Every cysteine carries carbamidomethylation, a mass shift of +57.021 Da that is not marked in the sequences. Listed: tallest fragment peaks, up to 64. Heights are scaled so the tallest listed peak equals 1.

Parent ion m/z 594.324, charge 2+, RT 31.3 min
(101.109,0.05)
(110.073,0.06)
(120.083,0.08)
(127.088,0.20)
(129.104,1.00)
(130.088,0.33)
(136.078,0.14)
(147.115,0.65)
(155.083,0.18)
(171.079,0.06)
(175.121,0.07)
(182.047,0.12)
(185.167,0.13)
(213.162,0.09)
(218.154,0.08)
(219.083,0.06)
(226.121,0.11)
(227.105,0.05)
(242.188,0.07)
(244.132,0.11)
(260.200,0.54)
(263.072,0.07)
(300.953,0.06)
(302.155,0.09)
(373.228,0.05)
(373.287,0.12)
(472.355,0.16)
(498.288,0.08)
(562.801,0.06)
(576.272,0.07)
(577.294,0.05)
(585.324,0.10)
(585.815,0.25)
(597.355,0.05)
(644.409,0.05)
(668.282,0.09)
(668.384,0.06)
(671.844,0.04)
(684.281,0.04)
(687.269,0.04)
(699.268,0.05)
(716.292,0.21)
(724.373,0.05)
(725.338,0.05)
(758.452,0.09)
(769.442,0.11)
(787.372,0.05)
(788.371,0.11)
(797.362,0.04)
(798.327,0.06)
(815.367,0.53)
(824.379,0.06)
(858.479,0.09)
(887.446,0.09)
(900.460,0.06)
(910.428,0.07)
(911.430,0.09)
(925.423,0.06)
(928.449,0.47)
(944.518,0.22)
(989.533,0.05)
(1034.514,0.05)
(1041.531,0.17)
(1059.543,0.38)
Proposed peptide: KDGENGDVILK
Assignment confidence: near certain
Modifications: none
Theoretical neutral mass: 1186.6194 Da
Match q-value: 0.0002
Species: Carnobacterium maltaromaticum
Interpreted peaks:
101.109: a1
129.104: y1-H2O
130.088: y1-NH3
147.115: y1
185.167: internal VI-CO
213.162: internal VI
226.121: b2-H2O
227.105: b2-NH3
242.188: y2-H2O
244.132: b2
260.200: y2
373.287: y3
472.355: y4
585.324: precursor-H2O^2
585.815: precursor-NH3^2
644.409: y6
699.268: b7-NH3
716.292: b7
758.452: y7
787.372: a8
797.362: b8-H2O
798.327: b8-NH3
815.367: b8
900.460: a9
910.428: b9-H2O
911.430: b9-NH3
928.449: b9
944.518: y9
1041.531: b10
1059.543: y10
Likely co-fragmented peptide: EAGYTAVVSHR/2 at m/z 595.31, with y1 175.121, y4 498.288, y5 597.355, y7 769.442, y9 989.533

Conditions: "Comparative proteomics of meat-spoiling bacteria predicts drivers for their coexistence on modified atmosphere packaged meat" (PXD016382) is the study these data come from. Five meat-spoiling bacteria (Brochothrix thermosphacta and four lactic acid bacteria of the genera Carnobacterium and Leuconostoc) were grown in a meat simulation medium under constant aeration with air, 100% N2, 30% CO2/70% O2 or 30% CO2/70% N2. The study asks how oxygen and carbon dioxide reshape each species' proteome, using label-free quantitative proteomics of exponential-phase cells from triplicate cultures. The enzyme used for digestion was trypsin. Peptides were fragmented with HCD and the spectra were recorded on Q Exactive HF-X.